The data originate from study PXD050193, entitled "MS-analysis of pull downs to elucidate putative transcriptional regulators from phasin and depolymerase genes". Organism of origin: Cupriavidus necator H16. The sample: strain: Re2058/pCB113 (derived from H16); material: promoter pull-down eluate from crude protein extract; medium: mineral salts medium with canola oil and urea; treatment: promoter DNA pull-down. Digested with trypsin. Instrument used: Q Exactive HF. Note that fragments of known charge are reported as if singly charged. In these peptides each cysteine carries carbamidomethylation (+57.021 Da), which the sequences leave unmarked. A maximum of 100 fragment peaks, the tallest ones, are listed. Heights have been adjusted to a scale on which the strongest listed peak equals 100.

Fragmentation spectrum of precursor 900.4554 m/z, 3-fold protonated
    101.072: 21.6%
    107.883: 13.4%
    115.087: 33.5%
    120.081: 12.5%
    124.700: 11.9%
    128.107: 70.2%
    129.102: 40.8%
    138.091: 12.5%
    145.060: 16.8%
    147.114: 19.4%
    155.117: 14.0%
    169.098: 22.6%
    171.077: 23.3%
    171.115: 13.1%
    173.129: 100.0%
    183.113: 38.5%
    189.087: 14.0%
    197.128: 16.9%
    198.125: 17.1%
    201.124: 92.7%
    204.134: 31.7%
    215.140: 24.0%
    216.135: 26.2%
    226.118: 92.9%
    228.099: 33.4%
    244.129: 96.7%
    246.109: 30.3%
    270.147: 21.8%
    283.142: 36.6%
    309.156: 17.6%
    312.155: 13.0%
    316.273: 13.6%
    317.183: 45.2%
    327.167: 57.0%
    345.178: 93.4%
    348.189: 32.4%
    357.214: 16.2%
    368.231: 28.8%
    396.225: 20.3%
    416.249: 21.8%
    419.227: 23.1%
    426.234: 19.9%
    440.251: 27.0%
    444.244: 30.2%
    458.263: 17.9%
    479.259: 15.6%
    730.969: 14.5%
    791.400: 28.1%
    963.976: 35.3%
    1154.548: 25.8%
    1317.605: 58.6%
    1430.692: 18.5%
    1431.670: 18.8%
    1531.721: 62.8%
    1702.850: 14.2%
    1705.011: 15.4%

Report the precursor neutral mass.
2698.344 Da, where the mass equals 3 times (m/z − 1.00728).

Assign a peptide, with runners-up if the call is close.
VTSGVLTDPQGLTLYTFDRDTAGSGK [0.99]

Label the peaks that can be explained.
imm(Q) 101.072
imm(F) 120.081
y1-18 129.102
internal SG 145.060
y1 147.114
internal TS-18 171.077
a2 173.129
b2-18 183.113
internal TS 189.087
internal LT-18 197.128
internal PQ-28 198.125
b2 201.124
y2 204.134
internal LT 215.140
internal PQ 226.118
internal TSG-18 228.099
internal SGV 244.129
internal TSG 246.109
b3-18 270.147
internal PQG 283.142
a4 317.183
b4-18 327.167
b4 345.178
y4 348.189
internal SGVL 357.214
internal PQGL 396.225
a5 416.249
y5 419.227
b5-18 426.234
b5 444.244
y8 791.400
y18(2+) 963.976
y11 1154.548
y12 1317.605
y13 1430.692
y14 1531.721

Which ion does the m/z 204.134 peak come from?
Ion: y2. m/z: 204.134. Corresponds to the last 2 residues (GK), charge 1+.

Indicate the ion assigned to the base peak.
The identity of the m/z 173.129 peak is a2: the first 2 residues (VT), charge 1+, minus CO.